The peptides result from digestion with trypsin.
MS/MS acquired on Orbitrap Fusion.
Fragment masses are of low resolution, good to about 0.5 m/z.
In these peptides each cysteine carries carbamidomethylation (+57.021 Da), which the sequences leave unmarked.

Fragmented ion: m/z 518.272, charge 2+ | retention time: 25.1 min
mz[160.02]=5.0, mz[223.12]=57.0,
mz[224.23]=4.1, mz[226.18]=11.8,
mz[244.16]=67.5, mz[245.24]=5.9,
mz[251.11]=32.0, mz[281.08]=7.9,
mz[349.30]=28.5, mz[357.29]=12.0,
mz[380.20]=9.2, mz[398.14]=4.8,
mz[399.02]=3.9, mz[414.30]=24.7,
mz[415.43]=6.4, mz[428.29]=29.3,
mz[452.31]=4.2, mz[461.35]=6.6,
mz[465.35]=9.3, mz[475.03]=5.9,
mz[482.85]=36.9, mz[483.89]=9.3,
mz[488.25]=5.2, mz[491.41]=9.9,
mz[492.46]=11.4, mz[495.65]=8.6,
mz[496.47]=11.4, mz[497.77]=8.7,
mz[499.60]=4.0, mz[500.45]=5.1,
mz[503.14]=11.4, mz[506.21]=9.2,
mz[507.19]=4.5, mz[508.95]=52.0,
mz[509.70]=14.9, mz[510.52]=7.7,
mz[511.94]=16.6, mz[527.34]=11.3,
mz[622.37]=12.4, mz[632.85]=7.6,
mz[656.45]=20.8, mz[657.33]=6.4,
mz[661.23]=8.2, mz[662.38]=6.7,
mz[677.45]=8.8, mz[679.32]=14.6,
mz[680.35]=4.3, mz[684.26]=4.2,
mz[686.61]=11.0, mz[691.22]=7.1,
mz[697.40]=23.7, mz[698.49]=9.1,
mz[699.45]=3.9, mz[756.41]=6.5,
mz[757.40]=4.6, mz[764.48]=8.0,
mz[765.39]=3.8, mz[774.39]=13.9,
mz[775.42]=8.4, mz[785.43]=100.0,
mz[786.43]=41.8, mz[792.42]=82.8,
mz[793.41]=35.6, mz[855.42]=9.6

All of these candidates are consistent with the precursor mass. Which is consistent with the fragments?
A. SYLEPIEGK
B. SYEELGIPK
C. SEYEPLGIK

SYEELGIPK, labeled B. The b and y ions that match come to 3 for A, 13 for B and 5 for C.

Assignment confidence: near certain, 99%
Assigned peaks:
y7 785.43
b7 792.42
y2 244.16
a2 223.12
precursor-H2O++ 508.95
y7 isotope 786.43
b7 isotope 793.41
b2 251.11
y4 414.30
y6 656.45
b6 679.32
b7-H2O 774.39
b5 622.37
y3 357.29
y2-H2O 226.18
y5 527.34
b3 380.20
b7-H2O isotope 775.42
b6-H2O 661.23
y4 isotope 415.43
y6 isotope 657.33
b6 isotope 680.35